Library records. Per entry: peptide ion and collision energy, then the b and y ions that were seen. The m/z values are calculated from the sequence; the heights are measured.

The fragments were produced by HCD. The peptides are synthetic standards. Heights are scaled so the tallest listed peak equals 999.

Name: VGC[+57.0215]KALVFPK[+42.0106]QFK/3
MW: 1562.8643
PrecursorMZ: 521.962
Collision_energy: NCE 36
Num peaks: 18
147.113 50 y1
157.097 20 b2
294.181 50 y2
317.128 60 b3
345.203 350 y5^2
418.737 60 y6^2
422.240 130 y3
445.223 50 b4
516.260 130 b5
592.345 210 y4
629.344 410 b6
689.398 999 y5
728.412 340 b7
836.466 230 y6
875.481 20 b8
935.535 40 y7
1048.619 30 y8
1119.656 30 y9

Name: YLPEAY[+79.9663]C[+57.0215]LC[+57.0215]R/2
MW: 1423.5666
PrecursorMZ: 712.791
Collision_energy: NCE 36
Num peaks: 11
175.119 170 y1
277.155 60 b2
335.150 160 y2
448.234 90 y3
461.669 30 y6^2
574.717 839 y8^2
608.264 190 y4
851.294 290 y5
922.331 999 y6
1051.374 270 y7
1148.426 739 y8

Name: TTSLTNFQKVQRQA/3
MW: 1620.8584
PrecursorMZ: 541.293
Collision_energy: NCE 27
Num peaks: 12
203.103 200 b2
374.215 20 y3
502.273 50 y4
502.785 20 y8^2
559.807 60 y9^2
601.342 50 y5
610.331 240 y10^2
666.873 150 y11^2
710.389 999 y12^2
729.437 30 y6
760.913 100 y13^2
857.495 20 y7

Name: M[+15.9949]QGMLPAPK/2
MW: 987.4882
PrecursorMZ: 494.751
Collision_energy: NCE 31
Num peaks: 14
147.113 310 y1
244.166 999 y2
276.101 250 b2
315.203 80 y3
333.123 120 b3
412.255 809 y4
421.234 20 y8^2
464.163 100 b4
525.340 220 y5
577.247 30 b5
656.380 190 y6
713.401 639 y7
745.337 30 b7
841.460 110 y8

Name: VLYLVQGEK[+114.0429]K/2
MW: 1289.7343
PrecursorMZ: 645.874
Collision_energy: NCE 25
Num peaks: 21
147.113 70 y1
213.160 519 b2
376.223 709 b3
389.251 150 y2
401.725 60 y6^2
458.267 40 y7^2
489.307 440 b4
518.293 70 y3
539.798 849 y8^2
575.315 649 y4
588.376 230 b5
596.340 190 y9^2
703.373 789 y5
716.434 90 b6
773.456 20 b7
802.442 999 y6
902.498 30 b8
915.526 609 y7
1078.589 799 y8
1144.636 60 b9
1191.673 40 y9